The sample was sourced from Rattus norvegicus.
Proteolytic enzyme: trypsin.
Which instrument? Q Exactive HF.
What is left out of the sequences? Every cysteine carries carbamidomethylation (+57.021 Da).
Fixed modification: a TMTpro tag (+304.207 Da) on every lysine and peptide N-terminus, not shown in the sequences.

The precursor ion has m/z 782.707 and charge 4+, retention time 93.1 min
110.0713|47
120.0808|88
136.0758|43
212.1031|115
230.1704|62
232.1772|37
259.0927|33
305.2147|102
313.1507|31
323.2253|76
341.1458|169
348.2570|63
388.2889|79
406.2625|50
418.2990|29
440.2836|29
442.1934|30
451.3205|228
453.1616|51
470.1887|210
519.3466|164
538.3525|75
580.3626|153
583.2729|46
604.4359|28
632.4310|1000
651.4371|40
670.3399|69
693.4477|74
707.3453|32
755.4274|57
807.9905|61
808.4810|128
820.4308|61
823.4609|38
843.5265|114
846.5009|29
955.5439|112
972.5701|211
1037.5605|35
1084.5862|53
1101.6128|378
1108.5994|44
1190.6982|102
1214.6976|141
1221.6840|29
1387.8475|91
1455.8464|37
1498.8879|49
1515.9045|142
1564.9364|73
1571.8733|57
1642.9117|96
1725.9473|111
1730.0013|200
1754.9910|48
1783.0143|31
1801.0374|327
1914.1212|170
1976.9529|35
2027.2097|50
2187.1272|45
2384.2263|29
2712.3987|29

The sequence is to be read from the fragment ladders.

For precursor m/z 782.707 and charge 4+: neutral mass 3126.799 Da.

y series | from C-terminus | start H2O + H+ (19.018):
y1 451.3205: +432.3027 = K(+304.21)
y2 580.3626: +129.0421 = E
y3 693.4477: +113.0851 = L/I
y4 808.4810: +115.0333 = D
y5 955.5439: +147.0629 = F
y6 1387.8475: +432.3036 = K(+304.21)
y7 1515.9045: +128.0570 = Q
y9 1730.0013: +214.0968 = a gap that fits D + V (order open)
y10 1801.0374: +71.0361 = A
y11 1914.1212: +113.0838 = L/I
y12 2027.2097: +113.0885 = L/I
From the final y ion to the whole peptide (MH+): 1100.60 = a gap of unknown composition

b-ion ladder, read starting at the N-terminus, from a single proton (1.007):
b1 406.2625: +405.2552 = T with the terminal +304.21
b2 519.3466: +113.0841 = L/I
b3 632.4310: +113.0844 = L/I
b5 843.5265: +211.0955 = a gap that fits N + P (order open)
b6 972.5701: +129.0436 = E
b7 1101.6128: +129.0427 = E
b8 1214.6976: +113.0848 = L/I

Together the steps give TLL<gap 211.0955>EELLA<gap 214.0968>QKFDLEK, with each open stretch written as its mass. Each L may be isoleucine.

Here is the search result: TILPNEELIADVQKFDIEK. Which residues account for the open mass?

The gap of 211.0955 is PN, calculated 211.096.
The gap of 214.0968 is DV, calculated 214.095.
Its calculated mass is 3126.800 Da, and the precursor gives 3126.799.

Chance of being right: 99%
Peak assignments: 451.3205 [y1], 580.3626 [y2], 693.4477 [y3], 808.4810 [y4], 955.5439 [y5], 1387.8475 [y6], 1515.9045 [y7], 807.9905 [y8^2], 1730.0013 [y9], 1801.0374 [y10], 1914.1212 [y11], 2027.2097 [y12], 406.2625 [b1], 519.3466 [b2], 632.4310 [b3], 843.5265 [b5], 972.5701 [b6], 1101.6128 [b7], 1214.6976 [b8], 1498.8879 [y7-NH3], 1783.0143 [y10-H2O], 1084.5862 [b7-NH3], 604.4359 [a3], 212.1031 [PN internal], 259.0927 [EE internal], 341.1458 [PNE internal], 470.1887 [PNEE internal], 583.2729 [PNEEL internal], 823.4609 [QKFD internal], 120.0808 [imm(F)], 305.2147 [tag ion]